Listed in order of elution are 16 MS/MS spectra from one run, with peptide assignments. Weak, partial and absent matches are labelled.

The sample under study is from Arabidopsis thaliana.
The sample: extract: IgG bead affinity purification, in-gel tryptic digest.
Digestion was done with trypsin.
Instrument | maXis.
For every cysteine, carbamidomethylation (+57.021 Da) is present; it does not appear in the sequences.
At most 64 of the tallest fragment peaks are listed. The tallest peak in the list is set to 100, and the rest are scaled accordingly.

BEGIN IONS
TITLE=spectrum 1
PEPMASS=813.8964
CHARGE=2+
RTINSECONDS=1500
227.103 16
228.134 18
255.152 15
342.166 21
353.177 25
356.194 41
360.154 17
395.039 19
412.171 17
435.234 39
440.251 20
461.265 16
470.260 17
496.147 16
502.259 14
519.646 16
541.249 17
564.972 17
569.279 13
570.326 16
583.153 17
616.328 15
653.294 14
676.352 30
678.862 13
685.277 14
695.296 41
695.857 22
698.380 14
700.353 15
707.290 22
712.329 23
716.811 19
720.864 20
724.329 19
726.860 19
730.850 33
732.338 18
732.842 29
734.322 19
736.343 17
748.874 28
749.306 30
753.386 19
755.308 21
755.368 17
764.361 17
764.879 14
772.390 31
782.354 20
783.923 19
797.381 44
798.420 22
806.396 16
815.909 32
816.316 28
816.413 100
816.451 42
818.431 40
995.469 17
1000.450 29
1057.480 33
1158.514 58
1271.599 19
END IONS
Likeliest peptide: VQQITGATNTM(+15.99)QYR
Confidence in the match: 99%
Mods: oxidation on M11
Error: -3.0 ppm
Backbone bonds with an ion: 7 of 13
Precursor neutral mass: 1625.778 Da
Peak assignments:
mz,ion
1000.450,y8
1057.480,y9
1158.514,y10
1271.599,y11
764.361,y13^2
228.134,b2
356.194,b3
570.326,b5
698.380,b7
755.368,y13-H2O^2

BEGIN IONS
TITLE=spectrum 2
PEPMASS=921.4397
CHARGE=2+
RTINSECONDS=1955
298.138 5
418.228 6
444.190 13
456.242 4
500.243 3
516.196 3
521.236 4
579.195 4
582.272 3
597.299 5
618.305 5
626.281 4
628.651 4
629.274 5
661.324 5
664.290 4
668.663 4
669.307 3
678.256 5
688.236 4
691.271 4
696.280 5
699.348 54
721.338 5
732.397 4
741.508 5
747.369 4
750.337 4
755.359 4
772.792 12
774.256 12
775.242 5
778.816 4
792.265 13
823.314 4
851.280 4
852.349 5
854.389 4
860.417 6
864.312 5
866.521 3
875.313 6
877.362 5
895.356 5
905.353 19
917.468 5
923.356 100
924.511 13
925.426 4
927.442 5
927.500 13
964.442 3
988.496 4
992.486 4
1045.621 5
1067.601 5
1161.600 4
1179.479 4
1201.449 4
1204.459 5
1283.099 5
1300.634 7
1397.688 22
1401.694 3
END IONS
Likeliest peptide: VSEEPPSQAGEIAEGDVK
Confidence in the match: 90%
Mods: none
Error: -2.3 ppm
Backbone bonds with an ion: 6 of 17
Precursor neutral mass: 1840.865 Da
Peak assignments:
mz,ion
418.228,y4
618.305,y6
988.496,y10
1300.634,y13
1397.688,y14
699.348,y14^2
854.389,b8
925.426,b9
755.359,y15-NH3^2
298.138,b3-H2O
964.442,b10-H2O

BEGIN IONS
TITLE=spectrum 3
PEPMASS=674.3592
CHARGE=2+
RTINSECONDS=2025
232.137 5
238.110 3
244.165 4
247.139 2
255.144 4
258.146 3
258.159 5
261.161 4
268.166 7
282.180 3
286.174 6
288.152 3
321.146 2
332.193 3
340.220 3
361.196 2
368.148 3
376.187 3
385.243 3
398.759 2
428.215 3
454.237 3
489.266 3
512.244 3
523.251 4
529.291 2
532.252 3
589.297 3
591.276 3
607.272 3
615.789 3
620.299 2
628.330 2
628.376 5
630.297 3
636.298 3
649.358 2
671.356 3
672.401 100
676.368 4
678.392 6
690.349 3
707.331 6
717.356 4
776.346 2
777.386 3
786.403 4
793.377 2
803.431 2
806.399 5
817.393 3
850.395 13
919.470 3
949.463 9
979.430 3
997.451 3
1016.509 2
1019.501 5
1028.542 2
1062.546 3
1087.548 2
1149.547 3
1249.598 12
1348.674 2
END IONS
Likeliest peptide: VSVLVGSVM(+15.99)SEPK
Confidence in the match: 99%
Mods: oxidation on M9
Error: -5.7 ppm
Backbone bonds with an ion: 6 of 12
Precursor neutral mass: 1346.704 Da
Peak assignments:
mz,ion
244.165,y2
607.272,y5
793.377,y7
850.395,y8
949.463,y9
1062.546,y10
286.174,b3
776.346,y7-NH3
268.166,b3-H2O

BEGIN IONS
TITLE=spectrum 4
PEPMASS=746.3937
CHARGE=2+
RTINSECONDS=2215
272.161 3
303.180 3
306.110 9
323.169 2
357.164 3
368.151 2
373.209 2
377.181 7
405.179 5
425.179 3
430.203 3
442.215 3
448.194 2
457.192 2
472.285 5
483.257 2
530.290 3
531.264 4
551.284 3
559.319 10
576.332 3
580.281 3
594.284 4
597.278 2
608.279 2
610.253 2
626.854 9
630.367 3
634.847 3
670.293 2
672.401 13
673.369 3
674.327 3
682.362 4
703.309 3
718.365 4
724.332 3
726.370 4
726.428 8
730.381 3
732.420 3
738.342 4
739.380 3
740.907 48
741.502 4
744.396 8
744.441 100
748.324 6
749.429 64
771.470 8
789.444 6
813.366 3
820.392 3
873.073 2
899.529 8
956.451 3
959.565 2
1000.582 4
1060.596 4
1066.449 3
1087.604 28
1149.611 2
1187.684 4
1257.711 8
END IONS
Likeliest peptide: SM(+15.99)AVSTQVLSPSLR
Confidence in the match: 99%
Mods: oxidation on M2
Error: -2.3 ppm
Backbone bonds with an ion: 9 of 13
Precursor neutral mass: 1490.773 Da
Peak assignments:
mz,ion
472.285,y4
559.319,y5
672.401,y6
771.470,y7
899.529,y8
1000.582,y9
1087.604,y10
1257.711,y12
306.110,b3
405.179,b4
820.392,b8
703.309,b7-H2O
377.181,a4

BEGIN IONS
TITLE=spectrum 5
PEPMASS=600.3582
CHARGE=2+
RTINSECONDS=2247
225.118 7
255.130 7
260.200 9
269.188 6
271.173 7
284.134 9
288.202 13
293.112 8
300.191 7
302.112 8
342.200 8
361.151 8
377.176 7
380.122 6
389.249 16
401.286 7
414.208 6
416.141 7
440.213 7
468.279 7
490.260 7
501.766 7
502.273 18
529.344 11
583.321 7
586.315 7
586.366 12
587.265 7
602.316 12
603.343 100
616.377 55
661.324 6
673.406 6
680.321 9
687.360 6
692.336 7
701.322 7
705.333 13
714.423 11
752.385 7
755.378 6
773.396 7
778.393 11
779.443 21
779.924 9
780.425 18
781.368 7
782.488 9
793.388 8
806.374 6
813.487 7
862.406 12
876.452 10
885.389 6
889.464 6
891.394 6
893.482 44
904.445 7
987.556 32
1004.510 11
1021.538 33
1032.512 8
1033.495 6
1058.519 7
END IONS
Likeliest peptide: LVSSVQNAILR
Confidence in the match: 90%
Mods: none
Error: -1.3 ppm
Backbone bonds with an ion: 7 of 10
Precursor neutral mass: 1198.702 Da
Peak assignments:
mz,ion
288.202,y2
401.286,y3
586.366,y5
714.423,y6
813.487,y7
987.556,y9
300.191,b3
271.173,y2-NH3
468.279,b5-H2O

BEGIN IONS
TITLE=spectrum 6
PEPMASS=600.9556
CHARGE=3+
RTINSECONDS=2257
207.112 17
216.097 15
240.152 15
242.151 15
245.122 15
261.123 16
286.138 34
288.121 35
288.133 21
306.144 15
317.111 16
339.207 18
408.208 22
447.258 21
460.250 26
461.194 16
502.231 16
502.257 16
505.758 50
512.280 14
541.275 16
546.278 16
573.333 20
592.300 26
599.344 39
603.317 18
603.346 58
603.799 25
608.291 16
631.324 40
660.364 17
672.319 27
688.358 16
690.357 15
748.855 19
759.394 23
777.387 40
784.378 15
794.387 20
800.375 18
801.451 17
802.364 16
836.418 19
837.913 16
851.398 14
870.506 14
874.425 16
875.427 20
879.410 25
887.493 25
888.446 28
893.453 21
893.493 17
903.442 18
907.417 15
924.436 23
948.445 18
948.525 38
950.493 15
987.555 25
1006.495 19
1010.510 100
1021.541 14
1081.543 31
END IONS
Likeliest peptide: GEVFSAEAPLQCHLDK
Confidence in the match: 90%
Mods: only the fixed ones
Error: -3.5 ppm
Backbone bonds with an ion: 6 of 15
Precursor neutral mass: 1799.845 Da
Peak assignments:
mz,ion
512.280,y4
672.319,y5
800.375,y6
1010.510,y8
505.758,y8^2
1081.543,y9
541.275,y9^2
286.138,b3
502.231,b5-H2O
288.121,int SAE
288.133,int FSA-H2O
306.144,int FSA

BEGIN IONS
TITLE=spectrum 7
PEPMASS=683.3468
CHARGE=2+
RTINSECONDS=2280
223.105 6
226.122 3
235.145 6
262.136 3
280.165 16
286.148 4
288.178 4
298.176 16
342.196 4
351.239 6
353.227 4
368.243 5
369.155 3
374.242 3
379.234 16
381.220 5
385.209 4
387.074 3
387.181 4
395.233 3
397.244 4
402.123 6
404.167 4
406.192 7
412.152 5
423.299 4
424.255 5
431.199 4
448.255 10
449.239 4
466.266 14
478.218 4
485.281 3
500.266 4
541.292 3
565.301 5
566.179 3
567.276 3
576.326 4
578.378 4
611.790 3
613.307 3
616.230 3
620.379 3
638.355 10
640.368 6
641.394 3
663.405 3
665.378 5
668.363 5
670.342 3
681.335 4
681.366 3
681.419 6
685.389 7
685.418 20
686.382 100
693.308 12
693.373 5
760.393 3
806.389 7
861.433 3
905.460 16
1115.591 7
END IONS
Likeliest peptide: SYPIVLTEGDGSK
Confidence in the match: 90%
Mods: none
Error: -2.4 ppm
Backbone bonds with an ion: 5 of 12
Precursor neutral mass: 1364.679 Da
Peak assignments:
mz,ion
406.192,y4
693.308,y7
806.389,y8
905.460,y9
1115.591,y11
223.105,a2

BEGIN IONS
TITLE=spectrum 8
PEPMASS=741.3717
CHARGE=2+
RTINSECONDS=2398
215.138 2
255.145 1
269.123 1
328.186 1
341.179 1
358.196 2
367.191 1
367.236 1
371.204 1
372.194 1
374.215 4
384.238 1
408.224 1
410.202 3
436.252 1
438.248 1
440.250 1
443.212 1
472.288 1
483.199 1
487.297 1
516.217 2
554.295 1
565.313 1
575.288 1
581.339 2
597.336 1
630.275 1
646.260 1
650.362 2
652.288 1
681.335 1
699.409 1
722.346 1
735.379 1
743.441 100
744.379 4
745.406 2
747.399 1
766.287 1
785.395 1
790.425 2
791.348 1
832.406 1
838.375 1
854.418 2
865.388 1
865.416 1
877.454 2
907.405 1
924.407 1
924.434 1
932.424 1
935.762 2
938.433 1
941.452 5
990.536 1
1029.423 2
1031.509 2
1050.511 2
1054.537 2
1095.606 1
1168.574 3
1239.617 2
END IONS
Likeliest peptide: ELAGGLSGM(+15.99)YIGAAR
Confidence in the match: 90%
Mods: oxidation on M9
Error: -3.8 ppm
Backbone bonds with an ion: 8 of 14
Precursor neutral mass: 1480.729 Da
Peak assignments:
mz,ion
374.215,y4
487.297,y5
650.362,y6
854.418,y8
941.452,y9
1054.537,y10
1168.574,y12
1239.617,y13
790.425,y8-CH4SO
877.454,y9-CH4SO
924.434,y9-NH3
990.536,y10-CH4SO
410.202,b5-H2O
215.138,a2

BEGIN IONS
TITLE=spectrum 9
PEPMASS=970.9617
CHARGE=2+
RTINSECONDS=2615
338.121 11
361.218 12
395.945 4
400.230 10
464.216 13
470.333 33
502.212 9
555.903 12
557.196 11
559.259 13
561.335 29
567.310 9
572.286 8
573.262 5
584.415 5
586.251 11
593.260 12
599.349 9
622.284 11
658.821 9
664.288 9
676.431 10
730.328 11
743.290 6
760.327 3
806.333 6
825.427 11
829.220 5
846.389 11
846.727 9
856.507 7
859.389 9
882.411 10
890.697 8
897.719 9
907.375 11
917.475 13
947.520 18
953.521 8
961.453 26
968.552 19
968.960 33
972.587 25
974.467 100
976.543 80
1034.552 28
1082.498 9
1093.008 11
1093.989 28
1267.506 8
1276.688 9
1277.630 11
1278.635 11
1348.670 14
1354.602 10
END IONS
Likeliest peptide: AFTSGEANESSDAISLVSR
Confidence in the match: 90%
Mods: none
Error: -1.8 ppm
Backbone bonds with an ion: 8 of 18
Precursor neutral mass: 1939.909 Da
Peak assignments:
mz,ion
361.218,y3
561.335,y5
947.520,y9
1034.552,y10
1277.630,y12
1348.670,y13
464.216,b5
593.260,b6
664.288,b7
907.375,b9
1267.506,b13
760.327,b8-H2O
1278.635,y12 isotope

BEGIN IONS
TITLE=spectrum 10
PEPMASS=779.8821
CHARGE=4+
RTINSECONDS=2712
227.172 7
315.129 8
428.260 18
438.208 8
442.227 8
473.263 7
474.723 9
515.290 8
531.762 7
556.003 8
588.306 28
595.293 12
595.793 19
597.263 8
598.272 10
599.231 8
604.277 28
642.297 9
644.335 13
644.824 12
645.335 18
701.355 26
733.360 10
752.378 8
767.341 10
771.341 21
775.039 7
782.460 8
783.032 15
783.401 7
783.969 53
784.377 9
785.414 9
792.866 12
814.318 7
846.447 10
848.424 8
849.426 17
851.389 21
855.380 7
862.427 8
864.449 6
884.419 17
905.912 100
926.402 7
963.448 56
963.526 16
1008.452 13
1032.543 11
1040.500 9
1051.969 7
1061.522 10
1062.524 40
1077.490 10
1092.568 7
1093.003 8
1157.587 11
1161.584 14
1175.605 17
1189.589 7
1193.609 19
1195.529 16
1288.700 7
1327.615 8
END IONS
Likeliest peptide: EIATAHQLVETIPEQEDTNILEQSHDR
Confidence in the match: 90%
Mods: none
Error: -2.1 ppm
Backbone bonds with an ion: 10 of 26
Precursor neutral mass: 3115.499 Da
Peak assignments:
mz,ion
642.297,y5
771.341,y6
884.419,y7
1327.615,y11
792.866,y13^2
905.912,y15^2
604.277,y15^3
1077.490,y18^2
864.449,b8
963.526,b9
1092.568,b10
1193.609,b11
733.360,b7-H2O
846.447,b8-H2O
473.263,b9-H2O^2
1175.605,b11-H2O
588.306,b11-H2O^2
1288.700,b12-H2O
645.335,b12-NH3^2
438.208,int TAHQ
599.231,int PEQED

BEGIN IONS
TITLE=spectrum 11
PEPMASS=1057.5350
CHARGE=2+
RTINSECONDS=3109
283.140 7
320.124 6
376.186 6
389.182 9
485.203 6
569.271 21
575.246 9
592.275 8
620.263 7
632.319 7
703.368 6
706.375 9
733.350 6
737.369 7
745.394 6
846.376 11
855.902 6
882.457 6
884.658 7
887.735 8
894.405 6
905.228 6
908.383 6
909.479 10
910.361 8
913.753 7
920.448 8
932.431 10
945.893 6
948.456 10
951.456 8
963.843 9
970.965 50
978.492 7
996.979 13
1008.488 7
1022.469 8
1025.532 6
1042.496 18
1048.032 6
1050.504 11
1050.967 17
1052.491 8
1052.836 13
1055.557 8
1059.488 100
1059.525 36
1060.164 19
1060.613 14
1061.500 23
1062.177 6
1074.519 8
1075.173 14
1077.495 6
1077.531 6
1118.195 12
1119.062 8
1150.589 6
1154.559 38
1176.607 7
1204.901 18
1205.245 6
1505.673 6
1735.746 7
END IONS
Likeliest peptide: M(+15.99)ADALVIAHVGGTALWESTR
Confidence in the match: 60%
Precursor neutral mass: 2113.055 Da
Peak assignments:
mz,ion
1077.531,y10
1176.607,y11
1059.525,y10-H2O
920.448,b9-H2O

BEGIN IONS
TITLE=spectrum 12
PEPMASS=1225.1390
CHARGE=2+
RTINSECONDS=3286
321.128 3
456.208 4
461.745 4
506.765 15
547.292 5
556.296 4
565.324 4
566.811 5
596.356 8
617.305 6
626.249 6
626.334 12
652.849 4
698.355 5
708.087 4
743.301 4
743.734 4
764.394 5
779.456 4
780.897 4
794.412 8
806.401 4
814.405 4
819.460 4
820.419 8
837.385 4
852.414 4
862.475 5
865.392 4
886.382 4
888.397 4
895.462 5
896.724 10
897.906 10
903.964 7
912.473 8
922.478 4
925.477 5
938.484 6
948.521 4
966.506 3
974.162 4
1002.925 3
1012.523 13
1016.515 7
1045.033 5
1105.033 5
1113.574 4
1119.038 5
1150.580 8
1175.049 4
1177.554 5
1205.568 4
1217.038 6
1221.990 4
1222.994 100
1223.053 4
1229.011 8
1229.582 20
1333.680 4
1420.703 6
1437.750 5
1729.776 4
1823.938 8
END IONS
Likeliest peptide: MPQVVAPAAGPIGFTPM(+15.99)ATPGVAPR
Confidence in the match: 90%
Mods: oxidation on M17
Error: -0.9 ppm
Backbone bonds with an ion: 6 of 24
Precursor neutral mass: 2448.263 Da
Peak assignments:
mz,ion
596.356,y6
1012.523,y10
1113.574,y11
764.394,y15^2
1823.938,y19
912.473,y19^2
626.334,b6
794.412,b8
922.478,b10
1437.750,b15
948.521,y10-CH4SO
903.964,y19-NH3^2
1420.703,b15-NH3

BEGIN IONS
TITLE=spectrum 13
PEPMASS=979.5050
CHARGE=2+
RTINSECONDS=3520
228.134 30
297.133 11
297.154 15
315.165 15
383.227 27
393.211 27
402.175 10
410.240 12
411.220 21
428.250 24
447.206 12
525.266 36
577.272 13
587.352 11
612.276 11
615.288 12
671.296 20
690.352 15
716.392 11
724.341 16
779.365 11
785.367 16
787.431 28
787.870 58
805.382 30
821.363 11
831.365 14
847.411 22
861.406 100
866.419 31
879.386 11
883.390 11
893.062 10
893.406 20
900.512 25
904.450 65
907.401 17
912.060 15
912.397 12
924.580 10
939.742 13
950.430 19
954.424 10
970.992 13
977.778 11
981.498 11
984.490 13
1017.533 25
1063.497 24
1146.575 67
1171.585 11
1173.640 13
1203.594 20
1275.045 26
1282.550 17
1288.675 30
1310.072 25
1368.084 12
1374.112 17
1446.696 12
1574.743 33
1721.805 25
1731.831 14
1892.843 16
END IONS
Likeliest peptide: IIGGDDVDSSVLAEAELVR
Confidence in the match: 90%
Mods: none
Error: -2.5 ppm
Backbone bonds with an ion: 7 of 18
Precursor neutral mass: 1956.995 Da
Peak assignments:
mz,ion
587.352,y5
716.392,y6
787.431,y7
900.512,y8
1173.640,y11
1288.675,y12
1731.831,y17
866.419,y17^2
785.367,b8
1171.585,b12
970.992,precursor-NH3^2

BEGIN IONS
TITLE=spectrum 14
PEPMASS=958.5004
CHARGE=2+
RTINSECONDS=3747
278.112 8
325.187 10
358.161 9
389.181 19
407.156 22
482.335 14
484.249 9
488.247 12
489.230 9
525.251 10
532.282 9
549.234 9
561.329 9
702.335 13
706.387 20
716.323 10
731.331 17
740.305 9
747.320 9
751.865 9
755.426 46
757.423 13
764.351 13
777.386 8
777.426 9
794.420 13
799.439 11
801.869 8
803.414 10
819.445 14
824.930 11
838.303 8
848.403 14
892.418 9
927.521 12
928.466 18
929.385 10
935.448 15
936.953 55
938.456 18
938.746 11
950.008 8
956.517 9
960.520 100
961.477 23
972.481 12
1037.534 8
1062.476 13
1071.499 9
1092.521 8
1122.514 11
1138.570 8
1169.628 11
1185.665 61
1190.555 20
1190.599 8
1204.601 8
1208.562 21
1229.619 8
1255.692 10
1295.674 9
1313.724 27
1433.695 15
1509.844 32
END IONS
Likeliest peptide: NYEPVGAPMLSLIQVER
Confidence in the match: 90%
Mods: none
Error: -0.6 ppm
Backbone bonds with an ion: 4 of 16
Precursor neutral mass: 1914.986 Da
Peak assignments:
mz,ion
1185.665,y10
1313.724,y12
1509.844,y14
755.426,y14^2
278.112,b2
407.156,b3
731.331,b7
325.187,int PVGA
489.230,int YEPV

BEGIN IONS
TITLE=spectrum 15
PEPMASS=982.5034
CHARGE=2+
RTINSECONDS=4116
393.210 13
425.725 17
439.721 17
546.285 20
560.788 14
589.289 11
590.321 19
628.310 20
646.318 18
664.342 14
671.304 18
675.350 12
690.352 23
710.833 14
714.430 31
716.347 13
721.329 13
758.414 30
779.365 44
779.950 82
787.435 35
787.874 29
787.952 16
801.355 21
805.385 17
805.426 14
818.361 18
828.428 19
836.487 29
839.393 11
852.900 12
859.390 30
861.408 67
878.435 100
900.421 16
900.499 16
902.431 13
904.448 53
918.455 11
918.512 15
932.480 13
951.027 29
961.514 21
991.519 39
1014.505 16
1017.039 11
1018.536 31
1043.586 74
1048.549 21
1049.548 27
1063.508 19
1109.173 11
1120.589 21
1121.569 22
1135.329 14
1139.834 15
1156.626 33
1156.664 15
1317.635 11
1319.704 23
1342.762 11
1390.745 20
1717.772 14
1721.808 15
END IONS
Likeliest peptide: YSTIDEVNAAILQLEER
Confidence in the match: 90%
Mods: none
Error: +1.2 ppm
Backbone bonds with an ion: 4 of 16
Precursor neutral mass: 1962.992 Da
Peak assignments:
mz,ion
546.285,y4
787.435,y6
900.499,y7
1156.626,y10
Probably co-isolated: TVTCIASLASSLSDDLLAK, charge 2, m/z 983.01; its peaks: b6 646.318, y9 961.514, y10 1048.549, y13 1319.704, y14 1390.745

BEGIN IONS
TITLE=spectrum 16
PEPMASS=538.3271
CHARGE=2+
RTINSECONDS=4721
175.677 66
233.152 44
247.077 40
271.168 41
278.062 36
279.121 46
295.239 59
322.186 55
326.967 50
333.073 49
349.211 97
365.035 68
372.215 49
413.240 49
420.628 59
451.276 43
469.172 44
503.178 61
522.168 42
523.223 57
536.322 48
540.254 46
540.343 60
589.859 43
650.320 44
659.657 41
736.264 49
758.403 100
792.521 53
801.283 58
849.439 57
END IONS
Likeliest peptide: RLRNLTFR
Confidence in the match: 90%
Mods: none
Error: -1.3 ppm
Backbone bonds with an ion: 3 of 7
Precursor neutral mass: 1074.640 Da
Peak assignments:
mz,ion
322.186,y2
536.322,y4
540.343,b4
451.276,b7^2